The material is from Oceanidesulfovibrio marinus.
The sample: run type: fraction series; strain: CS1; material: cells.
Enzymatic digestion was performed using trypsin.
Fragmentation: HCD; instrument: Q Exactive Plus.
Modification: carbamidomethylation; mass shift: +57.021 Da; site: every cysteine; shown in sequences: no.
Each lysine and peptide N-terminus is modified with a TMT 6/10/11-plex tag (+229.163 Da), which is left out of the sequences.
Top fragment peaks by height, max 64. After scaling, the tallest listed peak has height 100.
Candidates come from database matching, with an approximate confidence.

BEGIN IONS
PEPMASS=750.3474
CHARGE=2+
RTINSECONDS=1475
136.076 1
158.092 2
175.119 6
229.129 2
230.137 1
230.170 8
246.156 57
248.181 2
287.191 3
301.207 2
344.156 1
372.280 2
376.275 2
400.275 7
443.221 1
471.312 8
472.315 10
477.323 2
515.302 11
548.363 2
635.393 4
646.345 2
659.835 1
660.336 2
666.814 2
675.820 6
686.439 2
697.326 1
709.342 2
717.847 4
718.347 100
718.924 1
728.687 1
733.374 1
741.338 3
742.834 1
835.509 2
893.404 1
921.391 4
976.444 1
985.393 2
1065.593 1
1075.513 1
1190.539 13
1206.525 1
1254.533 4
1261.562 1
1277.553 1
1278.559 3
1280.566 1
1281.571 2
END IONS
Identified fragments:
  175.119 y1 +R
  246.156 y2 +A
  985.393 y8
  287.191 b1 +G
  400.275 b2 +L
  515.302 b3 +D
  646.345 b4 +M
  733.374 b5 +S
  893.404 b6 +C
  1254.533 b9 +M(+15.99)VD
  158.092 y1-NH3
  229.129 y2-NH3
  344.156 y3-NH3
  443.221 y4-NH3
  921.391 y8-CH4SO
  976.444 b7-CH4SO
  1075.513 b8-CH4SO
  1190.539 b9-CH4SO
  372.280 a2
  718.347 prec-CH4SO(2+)
  741.338 prec-H2O(2+)
  230.170 whole tag
Likeliest peptide: GLDMSCM(+15.99)VDAR (prob. 0.99)
Error: +1.4 ppm
Explained intensity: 77%
Protein's organism: Oceanidesulfovibrio marinus
Measured neutral mass: 1498.680 Da
Order taken from the database: M7-D9